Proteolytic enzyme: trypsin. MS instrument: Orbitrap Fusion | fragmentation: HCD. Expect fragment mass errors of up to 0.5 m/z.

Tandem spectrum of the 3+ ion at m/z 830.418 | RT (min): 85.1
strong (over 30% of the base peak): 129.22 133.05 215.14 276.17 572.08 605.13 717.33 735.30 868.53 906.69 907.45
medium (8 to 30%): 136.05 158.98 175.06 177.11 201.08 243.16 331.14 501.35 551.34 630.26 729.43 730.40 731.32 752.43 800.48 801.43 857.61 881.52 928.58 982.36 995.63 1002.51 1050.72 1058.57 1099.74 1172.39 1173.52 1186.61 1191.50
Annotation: y3 +LAK (331.14), y5 +AV (501.35), y6 +E (630.26), y7 +V (729.43), y8 +A (800.48), y9 +Q (928.58), y11 +EE (1186.61), y14^2 +VAL (735.30), y19^2 (1058.57), b2 +EL (243.16), b12^2 (717.33), y1-18 (129.22), y2-17 (201.08), b8-18 (1002.51), a2 (215.14), y8 iso1 (801.43)
Potential peptides:
1. ELMDNM[+15.9949]RNVALEEQAVEAVLAK (prob. 70%)
2. ELM[+15.9949]DNMRNVALEEQAVEAVLAK (prob. 30%)
Neutral mass: 2488.232 Da